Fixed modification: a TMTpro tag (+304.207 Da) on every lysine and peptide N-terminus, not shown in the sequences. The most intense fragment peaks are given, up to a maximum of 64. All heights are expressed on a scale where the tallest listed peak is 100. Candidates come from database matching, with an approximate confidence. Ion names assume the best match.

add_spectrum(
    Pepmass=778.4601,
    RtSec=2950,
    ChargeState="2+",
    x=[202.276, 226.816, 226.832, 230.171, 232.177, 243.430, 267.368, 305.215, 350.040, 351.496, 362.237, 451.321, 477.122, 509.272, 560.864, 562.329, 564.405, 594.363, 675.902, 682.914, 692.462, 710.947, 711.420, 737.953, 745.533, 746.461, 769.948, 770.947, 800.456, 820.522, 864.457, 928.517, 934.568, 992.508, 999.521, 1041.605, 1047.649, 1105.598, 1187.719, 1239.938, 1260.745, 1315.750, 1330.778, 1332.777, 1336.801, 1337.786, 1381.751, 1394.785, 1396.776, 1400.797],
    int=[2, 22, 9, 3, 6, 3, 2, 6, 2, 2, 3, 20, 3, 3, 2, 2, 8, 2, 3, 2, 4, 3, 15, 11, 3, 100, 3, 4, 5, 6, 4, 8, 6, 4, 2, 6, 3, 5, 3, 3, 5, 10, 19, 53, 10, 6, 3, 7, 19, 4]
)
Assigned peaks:
  451.321 y1 +K
  564.405 y2 +L
  692.462 y3 +Q
  820.522 y4 +Q
  934.568 y5 +N
  1047.649 y6 +L
  362.237 b1 +G
  509.272 b2 +M[+15.9949]
  864.457 b5 +LNQ
  992.508 b6 +Q
  1105.598 b7 +L
  800.456 b5-64
  928.517 b6-64
  1041.605 b7-64
  594.363 a3
  746.461 precursor-64^2
  769.948 precursor-17^2
  305.215 intact tag
Proposed sequence: GM[+15.9949]LNQQLK
Confidence: 0.99
Modifications: oxidation on M2
Molecular formula: C55[13C]14H120N14[15N]4O19S
Bond coverage: 7 of 7
Neutral mass: 1554.906 Da

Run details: Enzyme: trypsin. The mass spectrometer used for acquisition was Orbitrap Fusion Lumos.